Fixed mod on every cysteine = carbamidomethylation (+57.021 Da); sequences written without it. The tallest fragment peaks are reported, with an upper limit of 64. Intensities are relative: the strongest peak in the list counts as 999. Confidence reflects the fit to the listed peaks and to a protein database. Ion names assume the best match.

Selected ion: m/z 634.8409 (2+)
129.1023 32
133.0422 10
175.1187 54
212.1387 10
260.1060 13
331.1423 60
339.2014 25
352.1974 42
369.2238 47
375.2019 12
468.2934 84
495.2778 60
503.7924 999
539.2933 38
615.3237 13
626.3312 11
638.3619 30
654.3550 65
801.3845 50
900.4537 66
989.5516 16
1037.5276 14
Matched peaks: 175.1187 = y1 +R; 369.2238 = y3 +PP; 468.2934 = y4 +V; 654.3550 = y6 +GE; 503.7924 = y9++ +PVR; 615.3237 = b5; 801.3845 = b7 +GE; 900.4537 = b8 +V; 352.1974 = y3-NH3; 989.5516 = y9-NH3; 495.2778 = y9-NH3++; 626.3312 = prec-NH3++; 539.2933 = int(PVRGE); 638.3619 = int(PVRGEV)
Top hit: FDPVRGEVPPR (confident)
Monoisotopic mass: 1267.6673 Da; Error: -0.1 ppm; Matched intensity: 90%; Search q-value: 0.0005; Protein: Hemopexin (HPX, P02790); Order not shown by the fragments: F1-D2, P3-R5, G6-E7

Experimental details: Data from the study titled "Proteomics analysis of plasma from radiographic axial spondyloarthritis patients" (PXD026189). Organism: Homo sapiens. Sample conditions: material: depleted plasma; time: baseline; treatment: none (pre-treatment); clinical group: axial spondyloarthritis, responder. Digestion protease: trypsin. The mass spectrometer used for acquisition was Q Exactive HF.